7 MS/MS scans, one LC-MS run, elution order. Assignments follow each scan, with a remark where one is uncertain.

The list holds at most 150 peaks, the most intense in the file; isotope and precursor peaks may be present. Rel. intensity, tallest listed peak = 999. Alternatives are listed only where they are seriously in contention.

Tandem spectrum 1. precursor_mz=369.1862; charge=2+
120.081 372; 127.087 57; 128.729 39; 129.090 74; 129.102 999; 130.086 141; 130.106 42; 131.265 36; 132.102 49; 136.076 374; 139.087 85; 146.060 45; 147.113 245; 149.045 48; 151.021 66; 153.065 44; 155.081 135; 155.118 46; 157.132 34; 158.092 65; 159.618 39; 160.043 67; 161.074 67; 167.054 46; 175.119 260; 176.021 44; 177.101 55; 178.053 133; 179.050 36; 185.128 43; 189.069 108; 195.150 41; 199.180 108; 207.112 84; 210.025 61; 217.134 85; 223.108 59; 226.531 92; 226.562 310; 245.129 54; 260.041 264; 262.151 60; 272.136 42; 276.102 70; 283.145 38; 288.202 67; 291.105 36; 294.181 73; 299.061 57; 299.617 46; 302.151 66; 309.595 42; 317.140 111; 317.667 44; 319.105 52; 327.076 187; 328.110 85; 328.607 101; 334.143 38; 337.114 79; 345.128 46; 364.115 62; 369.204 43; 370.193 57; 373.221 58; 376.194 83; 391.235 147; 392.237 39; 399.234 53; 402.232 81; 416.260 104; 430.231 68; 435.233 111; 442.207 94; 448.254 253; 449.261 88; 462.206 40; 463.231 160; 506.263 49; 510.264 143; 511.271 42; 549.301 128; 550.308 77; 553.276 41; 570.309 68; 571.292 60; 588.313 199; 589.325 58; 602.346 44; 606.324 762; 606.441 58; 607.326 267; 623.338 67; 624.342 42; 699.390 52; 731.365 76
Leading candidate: MGTGPFK
Match confidence: firm, 99%
Could also be: none found
Chemical formula: C33H52N8O9S
Theoretical neutral mass: 736.3578 Da
Backbone bonds with an ion: 6 of 6
Ions assigned: imm F at 120.08 | y1-H2O at 129.10 | y1-NH3 at 130.09 | y1-H2O iso1 at 130.11 | y1 at 147.11 | a2 at 161.07 | b2 at 189.07 | y2 at 294.18 | int(GPF) at 302.15 | y3-H2O at 373.22 | y3 at 391.24 | y3 iso1 at 392.24 | y4 at 448.25 | y4 iso1 at 449.26 | y5 at 549.30 | y5 iso1 at 550.31 | y6-H2O at 588.31 | y6 at 606.32 | y6 iso1 at 607.33

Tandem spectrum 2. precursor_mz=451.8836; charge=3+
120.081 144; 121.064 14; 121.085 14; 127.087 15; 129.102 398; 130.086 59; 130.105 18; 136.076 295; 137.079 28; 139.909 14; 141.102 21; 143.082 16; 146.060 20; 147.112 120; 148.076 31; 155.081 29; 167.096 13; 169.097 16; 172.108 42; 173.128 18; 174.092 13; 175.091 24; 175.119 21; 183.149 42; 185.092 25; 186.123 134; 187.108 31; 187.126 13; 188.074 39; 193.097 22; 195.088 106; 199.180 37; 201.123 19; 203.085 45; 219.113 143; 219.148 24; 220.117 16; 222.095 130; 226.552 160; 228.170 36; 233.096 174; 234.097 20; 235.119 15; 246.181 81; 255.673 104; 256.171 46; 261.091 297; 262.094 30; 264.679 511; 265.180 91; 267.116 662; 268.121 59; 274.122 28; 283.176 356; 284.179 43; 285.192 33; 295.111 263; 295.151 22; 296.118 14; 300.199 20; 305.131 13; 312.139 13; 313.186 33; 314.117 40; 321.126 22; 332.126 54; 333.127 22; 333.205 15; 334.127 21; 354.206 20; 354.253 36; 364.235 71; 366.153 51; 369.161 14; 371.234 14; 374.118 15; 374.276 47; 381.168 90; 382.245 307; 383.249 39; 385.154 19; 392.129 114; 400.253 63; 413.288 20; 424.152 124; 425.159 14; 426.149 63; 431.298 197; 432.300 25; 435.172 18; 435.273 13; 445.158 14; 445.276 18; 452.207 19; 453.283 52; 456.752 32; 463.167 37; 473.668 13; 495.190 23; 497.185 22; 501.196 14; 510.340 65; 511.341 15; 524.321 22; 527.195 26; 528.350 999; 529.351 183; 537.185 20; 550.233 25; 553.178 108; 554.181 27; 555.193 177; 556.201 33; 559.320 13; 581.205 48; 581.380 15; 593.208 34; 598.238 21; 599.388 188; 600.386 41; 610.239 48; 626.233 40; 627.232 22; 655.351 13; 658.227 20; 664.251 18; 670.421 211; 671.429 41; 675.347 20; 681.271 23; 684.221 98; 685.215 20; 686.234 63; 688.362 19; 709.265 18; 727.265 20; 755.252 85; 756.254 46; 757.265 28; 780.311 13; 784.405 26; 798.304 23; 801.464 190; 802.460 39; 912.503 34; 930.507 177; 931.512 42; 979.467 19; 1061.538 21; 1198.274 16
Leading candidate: MYM[+15.9949]E[-18.0106]MAAPGKVK
Match confidence: good, 85%
Could also be: none found
Chemical formula: C59H96N14O16S3
Theoretical neutral mass: 1352.6291 Da
Backbone bonds with an ion: 10 of 11
Ions assigned: int(PG-CO) at 127.09 | y1-H2O at 129.10 | y1-NH3 at 130.09 | y1-H2O iso1 at 130.11 | imm Y at 136.08 | imm Y iso1 at 137.08 | int(AP-CO) at 141.10 | int(AA) at 143.08 | y1 at 147.11 | int(PG) at 155.08 | int(AP) at 169.10 | int(MA-CO) at 175.09 | int(GK) at 186.12 | int(GK) iso1 at 187.13 | int(MA) at 203.09 | y2-H2O at 228.17 | y2 at 246.18 | y5²⁺ at 264.68 | y5²⁺ iso1 at 265.18 | a2 at 267.12 | a2 iso1 at 268.12 | int(MAA) at 274.12 | int(PGK) at 283.18 | int(PGK) iso1 at 284.18 | int(GKV) at 285.19 | b2 at 295.11 | y6²⁺ at 300.20 | int(E[-18.0106]MA) at 314.12 | y3 at 374.28 | int(PGKV) at 382.25 | int(PGKV) iso1 at 383.25 | int(E[-18.0106]MAA) at 385.15 | y4-H2O at 413.29 | y4 at 431.30 | y4 iso1 at 432.30 | y9²⁺ at 456.75 | y5 at 528.35 | y5 iso1 at 529.35 | b4 at 553.18 | b4 iso1 at 554.18 | y6 at 599.39 | y6 iso1 at 600.39 | y7 at 670.42 | y7 iso1 at 671.43 | b5 at 684.22 | a6 at 727.27 | b6 at 755.25 | b6 iso1 at 756.25 | y8 at 801.46 | y8 iso1 at 802.46 | y9 at 912.50

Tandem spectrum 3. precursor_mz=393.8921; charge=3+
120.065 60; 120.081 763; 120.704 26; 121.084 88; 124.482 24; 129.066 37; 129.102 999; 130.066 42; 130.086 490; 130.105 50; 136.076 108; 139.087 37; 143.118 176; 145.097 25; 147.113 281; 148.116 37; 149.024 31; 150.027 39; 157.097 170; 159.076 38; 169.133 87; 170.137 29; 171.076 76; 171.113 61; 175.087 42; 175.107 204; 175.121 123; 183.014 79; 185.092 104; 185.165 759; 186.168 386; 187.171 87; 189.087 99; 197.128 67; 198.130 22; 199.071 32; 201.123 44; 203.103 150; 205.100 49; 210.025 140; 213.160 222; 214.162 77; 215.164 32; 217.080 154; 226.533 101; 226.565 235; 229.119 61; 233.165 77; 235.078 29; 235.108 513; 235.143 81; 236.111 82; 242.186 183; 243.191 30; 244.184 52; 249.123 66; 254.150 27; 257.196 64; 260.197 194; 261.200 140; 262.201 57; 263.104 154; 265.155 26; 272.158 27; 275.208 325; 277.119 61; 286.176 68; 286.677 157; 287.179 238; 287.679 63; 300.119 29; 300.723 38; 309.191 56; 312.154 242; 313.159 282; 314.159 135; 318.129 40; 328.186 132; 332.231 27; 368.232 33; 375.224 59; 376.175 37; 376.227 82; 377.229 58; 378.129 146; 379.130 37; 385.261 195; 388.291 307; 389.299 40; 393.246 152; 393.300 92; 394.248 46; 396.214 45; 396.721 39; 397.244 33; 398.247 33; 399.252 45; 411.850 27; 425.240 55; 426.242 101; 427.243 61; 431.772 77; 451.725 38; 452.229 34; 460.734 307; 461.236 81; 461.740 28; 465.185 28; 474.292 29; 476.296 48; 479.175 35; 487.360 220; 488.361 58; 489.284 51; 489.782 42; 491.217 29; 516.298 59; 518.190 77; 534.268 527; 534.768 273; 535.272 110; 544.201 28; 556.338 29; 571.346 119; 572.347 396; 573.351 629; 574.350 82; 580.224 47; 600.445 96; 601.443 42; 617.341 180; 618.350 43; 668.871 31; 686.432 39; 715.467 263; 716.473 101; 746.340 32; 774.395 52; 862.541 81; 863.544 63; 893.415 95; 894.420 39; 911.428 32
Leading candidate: TTDFDIVIKK
Match confidence: firm, 99%
Could also be: none found
Chemical formula: C54H90N12O17
Theoretical neutral mass: 1178.6547 Da
Backbone bonds with an ion: 8 of 9
Ions assigned: imm F at 120.08 | imm F iso1 at 121.08 | y1-H2O at 129.10 | y1-NH3 at 130.09 | y1-H2O iso1 at 130.11 | y1 at 147.11 | y1 iso1 at 148.12 | a2 at 175.11 | b2-H2O at 185.09 | b2 at 203.10 | y4²⁺ at 244.18 | y2-H2O at 257.20 | y2 at 275.21 | b3-H2O at 300.12 | y5²⁺ at 300.72 | b3 at 318.13 | int(DIV) at 328.19 | int(DFD) at 378.13 | int(DFD) iso1 at 379.13 | y3 at 388.29 | y7²⁺ at 431.77 | int(TDFD) at 479.18 | y4 at 487.36 | y4 iso1 at 488.36 | y8²⁺ at 489.28 | y8²⁺ iso1 at 489.78 | b5 at 580.22 | y5 at 600.45 | y5 iso1 at 601.44 | y6 at 715.47 | y6 iso1 at 716.47 | y7 at 862.54 | y7 iso1 at 863.54

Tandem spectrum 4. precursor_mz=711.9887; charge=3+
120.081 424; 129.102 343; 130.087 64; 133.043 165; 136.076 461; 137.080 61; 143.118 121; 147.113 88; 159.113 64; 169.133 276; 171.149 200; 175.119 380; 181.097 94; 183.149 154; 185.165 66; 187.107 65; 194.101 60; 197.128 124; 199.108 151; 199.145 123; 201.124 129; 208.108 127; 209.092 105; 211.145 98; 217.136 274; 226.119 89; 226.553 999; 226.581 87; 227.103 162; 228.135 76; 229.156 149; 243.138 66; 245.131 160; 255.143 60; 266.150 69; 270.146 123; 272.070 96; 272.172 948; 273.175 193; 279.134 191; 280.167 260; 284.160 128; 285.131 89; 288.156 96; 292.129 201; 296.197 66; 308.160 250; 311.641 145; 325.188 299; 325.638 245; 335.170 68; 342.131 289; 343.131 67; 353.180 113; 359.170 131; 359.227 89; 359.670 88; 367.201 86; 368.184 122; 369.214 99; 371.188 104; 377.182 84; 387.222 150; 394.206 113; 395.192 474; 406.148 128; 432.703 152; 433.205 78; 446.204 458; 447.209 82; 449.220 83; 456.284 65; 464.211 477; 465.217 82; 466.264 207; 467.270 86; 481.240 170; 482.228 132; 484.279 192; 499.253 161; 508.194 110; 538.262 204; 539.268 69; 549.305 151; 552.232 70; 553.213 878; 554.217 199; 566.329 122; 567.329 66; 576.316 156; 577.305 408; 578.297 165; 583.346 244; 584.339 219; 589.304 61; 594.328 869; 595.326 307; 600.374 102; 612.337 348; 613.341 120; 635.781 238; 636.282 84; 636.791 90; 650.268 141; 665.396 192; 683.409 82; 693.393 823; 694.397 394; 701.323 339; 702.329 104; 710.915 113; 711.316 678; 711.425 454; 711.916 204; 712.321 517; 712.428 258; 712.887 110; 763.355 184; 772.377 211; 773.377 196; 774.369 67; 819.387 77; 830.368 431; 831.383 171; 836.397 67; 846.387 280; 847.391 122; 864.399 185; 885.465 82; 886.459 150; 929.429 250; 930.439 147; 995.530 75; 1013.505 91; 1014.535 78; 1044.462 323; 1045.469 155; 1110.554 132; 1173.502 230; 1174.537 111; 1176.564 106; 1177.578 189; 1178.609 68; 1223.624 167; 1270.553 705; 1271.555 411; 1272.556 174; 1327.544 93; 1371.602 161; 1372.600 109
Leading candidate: FHN[-17.0265]GNPLTPEDVEYSFER
Match confidence: tentative, 40%
Could also be: FHNGN[-17.0265]PLTPEDVEYSFER (speculative, 35%)
Ions assigned for the first candidate: imm F at 120.08 | imm Y at 136.08 | imm Y iso1 at 137.08 | y1 at 175.12 | y3²⁺ at 226.12 | b2 at 285.13 | int(NPL) at 325.19 | b6²⁺ at 325.64 | int(PED) at 342.13 | int(HN[-17.0265]GN) at 406.15 | b8²⁺ at 432.70 | b8²⁺ iso1 at 433.21 | y4 at 538.26 | y4 iso1 at 539.27 | b5 at 553.21 | b5 iso1 at 554.22 | y10²⁺ at 635.78 | y10²⁺ iso1 at 636.28 | b6 at 650.27 | y5 at 701.32 | y5 iso1 at 702.33 | b7 at 763.36 | y6 at 830.37 | b8-H2O at 846.39 | b8-H2O iso1 at 847.39 | b8 at 864.40 | y7 at 929.43 | y7 iso1 at 930.44 | y8 at 1044.46 | y8 iso1 at 1045.47 | y9 at 1173.50 | y10 at 1270.55 | y10 iso1 at 1271.56 | y10 iso2 at 1272.56 | y11 at 1371.60 | y11 iso1 at 1372.60

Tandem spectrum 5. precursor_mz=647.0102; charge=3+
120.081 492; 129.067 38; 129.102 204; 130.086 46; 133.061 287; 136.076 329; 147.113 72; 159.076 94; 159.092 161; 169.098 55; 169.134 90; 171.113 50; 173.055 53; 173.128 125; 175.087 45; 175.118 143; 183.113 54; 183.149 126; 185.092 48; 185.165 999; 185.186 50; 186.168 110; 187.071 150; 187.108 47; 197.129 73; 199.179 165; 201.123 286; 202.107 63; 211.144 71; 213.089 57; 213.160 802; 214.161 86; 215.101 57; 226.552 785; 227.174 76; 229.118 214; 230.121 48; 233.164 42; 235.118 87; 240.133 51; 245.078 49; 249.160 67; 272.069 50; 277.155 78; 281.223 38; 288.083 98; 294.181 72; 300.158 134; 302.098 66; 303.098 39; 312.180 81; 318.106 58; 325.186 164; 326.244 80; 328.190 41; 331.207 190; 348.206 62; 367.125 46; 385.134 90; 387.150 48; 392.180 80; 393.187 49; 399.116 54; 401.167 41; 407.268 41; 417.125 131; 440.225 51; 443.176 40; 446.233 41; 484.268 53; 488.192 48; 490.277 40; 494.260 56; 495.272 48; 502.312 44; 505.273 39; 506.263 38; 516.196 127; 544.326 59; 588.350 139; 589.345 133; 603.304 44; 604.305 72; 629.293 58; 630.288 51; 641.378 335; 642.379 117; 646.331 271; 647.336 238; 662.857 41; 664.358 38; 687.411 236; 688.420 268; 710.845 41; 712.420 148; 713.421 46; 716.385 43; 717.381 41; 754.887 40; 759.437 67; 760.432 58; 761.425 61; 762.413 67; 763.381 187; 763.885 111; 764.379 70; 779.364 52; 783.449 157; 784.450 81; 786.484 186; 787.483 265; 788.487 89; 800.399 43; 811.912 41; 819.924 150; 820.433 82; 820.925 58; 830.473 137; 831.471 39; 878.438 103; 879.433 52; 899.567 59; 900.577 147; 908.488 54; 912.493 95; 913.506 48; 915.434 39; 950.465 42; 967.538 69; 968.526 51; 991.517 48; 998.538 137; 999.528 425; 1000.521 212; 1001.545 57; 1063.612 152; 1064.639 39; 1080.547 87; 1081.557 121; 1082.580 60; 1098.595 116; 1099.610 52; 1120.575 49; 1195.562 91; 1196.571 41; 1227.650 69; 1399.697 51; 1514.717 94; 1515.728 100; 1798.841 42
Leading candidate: VLIVDGDEVSQ[+0.9840]AAPHLFK
Match confidence: tentative, 50%
Could also be: VLIVDGDEVSQ[+0.9840]AAPHIFK (tentative, 50%)
Ions assigned for the first candidate: imm F at 120.08 | y1-H2O at 129.10 | y1-NH3 at 130.09 | y1 at 147.11 | a2 at 185.17 | a2 iso1 at 186.17 | b2 at 213.16 | b2 iso1 at 214.16 | int(AAP) at 240.13 | y2-NH3 at 277.16 | int(DGD) at 288.08 | y2 at 294.18 | int(GDE) at 302.10 | b3 at 326.24 | int(IVD) at 328.19 | int(PHL) at 348.21 | int(VDGD) at 387.15 | int(GDEV) at 401.17 | y3 at 407.27 | int(DGDE) at 417.13 | int(PHLF) at 495.27 | y4 at 544.33 | y5 at 641.38 | y5 iso1 at 642.38 | y6 at 712.42 | y6 iso1 at 713.42 | y7 at 783.45 | y7 iso1 at 784.45 | y8 at 912.49 | y9 at 999.53 | y10 at 1098.60 | y11 at 1227.65 | y13 at 1399.70 | y14 at 1514.72 | b15-NH3 at 1515.73

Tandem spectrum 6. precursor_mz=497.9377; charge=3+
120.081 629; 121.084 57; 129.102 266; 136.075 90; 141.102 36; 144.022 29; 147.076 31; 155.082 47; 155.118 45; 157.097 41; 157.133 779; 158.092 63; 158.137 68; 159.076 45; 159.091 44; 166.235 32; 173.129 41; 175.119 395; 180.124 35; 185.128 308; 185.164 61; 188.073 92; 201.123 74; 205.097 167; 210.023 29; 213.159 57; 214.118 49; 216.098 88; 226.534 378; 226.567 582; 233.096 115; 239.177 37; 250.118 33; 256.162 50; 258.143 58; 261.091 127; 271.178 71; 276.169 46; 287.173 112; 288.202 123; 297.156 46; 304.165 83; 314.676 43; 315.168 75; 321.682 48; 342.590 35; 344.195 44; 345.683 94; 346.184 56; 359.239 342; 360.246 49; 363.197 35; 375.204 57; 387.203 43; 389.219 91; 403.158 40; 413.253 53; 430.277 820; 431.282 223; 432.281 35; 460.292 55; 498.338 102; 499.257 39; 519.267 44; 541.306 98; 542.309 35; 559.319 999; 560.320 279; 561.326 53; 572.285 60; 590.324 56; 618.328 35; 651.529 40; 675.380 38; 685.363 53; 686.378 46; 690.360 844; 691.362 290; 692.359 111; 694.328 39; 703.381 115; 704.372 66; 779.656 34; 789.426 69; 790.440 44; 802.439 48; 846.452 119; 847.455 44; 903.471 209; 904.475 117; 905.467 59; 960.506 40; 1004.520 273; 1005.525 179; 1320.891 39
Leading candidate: AIFGVTGGVMEAALR
Match confidence: tentative, 50%
Could also be: ALFGVTGGVMEAALR (tentative, 50%)
Ions assigned for the first candidate: imm F at 120.08 | imm F iso1 at 121.08 | int(GV-CO) at 129.10 | int(GV) at 157.10 | a2 at 157.13 | y1-NH3 at 158.09 | a2 iso1 at 158.14 | int(TG) at 159.08 | int(VT-CO) at 173.13 | y1 at 175.12 | y3²⁺ at 180.12 | b2 at 185.13 | int(VT) at 201.12 | int(FG) at 205.10 | int(GGV) at 214.12 | int(TGG) at 216.10 | int(ME-CO) at 233.10 | int(GVT) at 258.14 | int(ME) at 261.09 | y2-NH3 at 271.18 | y2 at 288.20 | int(FGV) at 304.17 | int(GVTG) at 315.17 | y6²⁺ at 345.68 | y6²⁺ iso1 at 346.18 | y3 at 359.24 | y3 iso1 at 360.25 | b4 at 389.22 | y4-NH3 at 413.25 | y4 at 430.28 | y4 iso1 at 431.28 | y5-H2O at 541.31 | y5-H2O iso1 at 542.31 | y5 at 559.32 | y5 iso1 at 560.32 | y5 iso2 at 561.33 | a8 at 675.38 | b8-H2O at 685.36 | y6 at 690.36 | y6 iso1 at 691.36 | y6 iso2 at 692.36 | b8 at 703.38 | y7 at 789.43 | b9 at 802.44 | y8 at 846.45 | y8 iso1 at 847.46 | y9 at 903.47 | y9 iso1 at 904.48 | y10 at 1004.52 | y10 iso1 at 1005.53

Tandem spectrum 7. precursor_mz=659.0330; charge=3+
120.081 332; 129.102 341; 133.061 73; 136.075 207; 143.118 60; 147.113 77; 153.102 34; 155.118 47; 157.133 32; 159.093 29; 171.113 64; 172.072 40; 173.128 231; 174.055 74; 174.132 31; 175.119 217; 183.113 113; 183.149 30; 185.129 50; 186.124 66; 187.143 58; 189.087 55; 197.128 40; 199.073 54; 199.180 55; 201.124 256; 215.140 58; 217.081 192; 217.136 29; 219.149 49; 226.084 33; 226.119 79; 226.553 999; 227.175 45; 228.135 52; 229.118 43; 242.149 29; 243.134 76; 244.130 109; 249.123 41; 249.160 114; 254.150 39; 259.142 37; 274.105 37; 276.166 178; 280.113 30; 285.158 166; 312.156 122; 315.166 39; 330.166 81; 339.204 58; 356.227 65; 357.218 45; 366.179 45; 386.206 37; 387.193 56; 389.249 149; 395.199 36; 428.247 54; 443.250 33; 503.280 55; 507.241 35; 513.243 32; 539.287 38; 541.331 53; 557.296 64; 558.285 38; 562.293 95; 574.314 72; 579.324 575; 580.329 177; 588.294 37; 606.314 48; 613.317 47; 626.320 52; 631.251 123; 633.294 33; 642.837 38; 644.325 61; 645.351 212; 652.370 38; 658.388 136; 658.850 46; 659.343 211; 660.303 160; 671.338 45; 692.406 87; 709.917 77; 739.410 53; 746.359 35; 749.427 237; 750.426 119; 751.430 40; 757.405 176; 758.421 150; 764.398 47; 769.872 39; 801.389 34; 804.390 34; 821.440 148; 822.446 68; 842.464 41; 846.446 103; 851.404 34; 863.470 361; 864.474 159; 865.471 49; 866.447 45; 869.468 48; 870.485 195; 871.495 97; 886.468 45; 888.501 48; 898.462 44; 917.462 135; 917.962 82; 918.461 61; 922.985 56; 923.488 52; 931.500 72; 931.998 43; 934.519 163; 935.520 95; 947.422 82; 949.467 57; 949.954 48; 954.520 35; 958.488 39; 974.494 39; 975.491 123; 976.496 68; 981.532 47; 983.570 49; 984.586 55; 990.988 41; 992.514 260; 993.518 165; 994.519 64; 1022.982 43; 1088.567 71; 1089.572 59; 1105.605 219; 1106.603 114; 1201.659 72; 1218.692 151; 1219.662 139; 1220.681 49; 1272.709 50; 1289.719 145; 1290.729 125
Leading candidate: LSELDKALLENGIW[+3.9949]ITR
Match confidence: good, 90%
Could also be: none found
Chemical formula: C88H147N23O28
Theoretical neutral mass: 1974.0786 Da
Backbone bonds with an ion: 16 of 16
Ions assigned: int(GI-CO) at 143.12 | int(AL-CO) at 157.13 | imm W at 159.09 | int(GI) at 171.11 | int(NG) at 172.07 | a2 at 173.13 | a2 iso1 at 174.13 | y1 at 175.12 | b2-H2O at 183.11 | int(AL) at 185.13 | y3-H2O²⁺ at 186.12 | int(IT-CO) at 187.14 | int(SE-CO) at 189.09 | int(IT-H2O) at 197.13 | int(SE-H2O) at 199.07 | int(LL-CO) at 199.18 | b2 at 201.12 | int(IT) at 215.14 | int(SE) at 217.08 | int(LL) at 227.18 | int(LD) at 229.12 | int(EL) at 243.13 | int(DK) at 244.13 | y2-NH3 at 259.14 | y2 at 276.17 | int(NGI) at 285.16 | b3-H2O at 312.16 | int(DKA) at 315.17 | b3 at 330.17 | y3 at 389.25 | int(LDKA) at 428.25 | b4 at 443.25 | b5 at 558.29 | y4-NH3 at 562.29 | y4 at 579.32 | y4 iso1 at 580.33 | y5 at 692.41 | y6 at 749.43 | y6 iso1 at 750.43 | y6 iso2 at 751.43 | b7 at 757.41 | y13-NH3²⁺ at 758.42 | y7-NH3 at 846.45 | y7 at 863.47 | y7 iso1 at 864.47 | y7 iso2 at 865.47 | b8 at 870.49 | b8 iso1 at 871.50 | y16-NH3²⁺ at 922.99 | y16-NH3²⁺ iso1 at 923.49 | y16²⁺ at 931.50 | y16²⁺ iso1 at 932.00 | y8-H2O at 974.49 | y8-NH3 at 975.49 | y8-NH3 iso1 at 976.50 | b9 at 983.57 | y8 at 992.51 | y8 iso1 at 993.52 | y8 iso2 at 994.52 | y9-NH3 at 1088.57 | y9-NH3 iso1 at 1089.57 | y9 at 1105.61 | y9 iso1 at 1106.60 | y10-NH3 at 1201.66 | y10 at 1218.69 | y11-NH3 at 1272.71 | y11 at 1289.72 | y11 iso1 at 1290.73

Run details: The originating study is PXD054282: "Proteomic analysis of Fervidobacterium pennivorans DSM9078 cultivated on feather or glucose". The sample is from Fervidobacterium pennivorans DSM 9078. Sample conditions: strain: DSM 9078; genome: CP003260. The protein sample was treated with trypsin for digestion. Measured on Orbitrap Exploris 480.